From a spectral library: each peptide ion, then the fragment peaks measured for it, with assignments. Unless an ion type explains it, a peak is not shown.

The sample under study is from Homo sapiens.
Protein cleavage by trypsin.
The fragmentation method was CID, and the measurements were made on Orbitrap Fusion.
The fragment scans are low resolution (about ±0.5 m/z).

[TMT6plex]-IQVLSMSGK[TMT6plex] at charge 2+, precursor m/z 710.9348
315.35/18% [a1]
343.38/32% [b1]
376.38/32% [y1]
433.37/21% [y2]
471.42/54% [b2]
520.43/34% [y3]
542.55/17% [a3]
570.63/64% [b3]
651.52/34% [y4]
702.19/89% [prec-H2O^2]
738.58/100% [y5]
770.67/53% [b5]
851.54/87% [y6]
988.70/40% [b7]
1078.49/71% [y8]
Probability correct: 99%

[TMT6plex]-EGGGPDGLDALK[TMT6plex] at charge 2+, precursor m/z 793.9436
359.24/9% [b1]
376.34/21% [y1]
473.34/7% [b3]
489.38/8% [y2]
530.36/8% [b4]
560.49/64% [y3]
675.41/9% [y4]
742.26/100% [b6]
743.44/12% [b6 iso1]
784.99/38% [prec-H2O^2]
845.53/88% [y6]
1027.50/61% [b9]
1057.56/10% [y8]
1211.37/14% [b11]
Probability correct: 99%

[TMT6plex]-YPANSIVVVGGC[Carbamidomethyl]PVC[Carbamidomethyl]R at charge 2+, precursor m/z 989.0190
393.22/84% [b1]
394.18/21% [b1 iso1]
531.10/17% [y4]
675.21/24% [b4]
762.28/24% [b5]
805.20/80% [y7]
806.16/51% [y7 iso1]
847.31/15% [a6]
875.31/35% [b6]
904.08/46% [y8]
974.29/43% [b7]
975.24/33% [b7 iso1]
1003.20/39% [y9]
1073.23/36% [b8]
1102.21/52% [y10]
1172.43/32% [b9]
1302.42/21% [y12]
1584.81/100% [y15]
Probability correct: 99%

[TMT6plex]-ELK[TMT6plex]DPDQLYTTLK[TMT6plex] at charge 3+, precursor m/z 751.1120
376.28/8% [y1]
473.04/100% [b4^2]
489.38/5% [y2]
579.14/56% [b6^2]
590.43/6% [y3]
642.70/7% [b7^2]
691.44/13% [y4]
692.48/5% [y4 iso1]
699.73/26% [b8^2]
831.81/8% [b10^2]
854.30/13% [y5]
944.40/5% [b4]
1095.31/10% [y7]
1307.56/15% [y9]
1308.53/12% [y9 iso1]
Probability correct: 99%

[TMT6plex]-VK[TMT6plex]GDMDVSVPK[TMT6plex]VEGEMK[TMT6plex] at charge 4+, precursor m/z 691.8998
430.16/50% [b4^2]
553.20/64% [b6^2]
602.67/14% [b7^2]
637.09/34% [b8-H2O^2]
646.23/27% [b8^2]
648.62/21% [b12^3]
715.64/100% [a3]
753.79/12% [b15^3]
781.65/15% [y10^2]
812.94/10% [y16^3]
888.69/7% [y12^2]
954.14/34% [y13^2]
Probability correct: 99%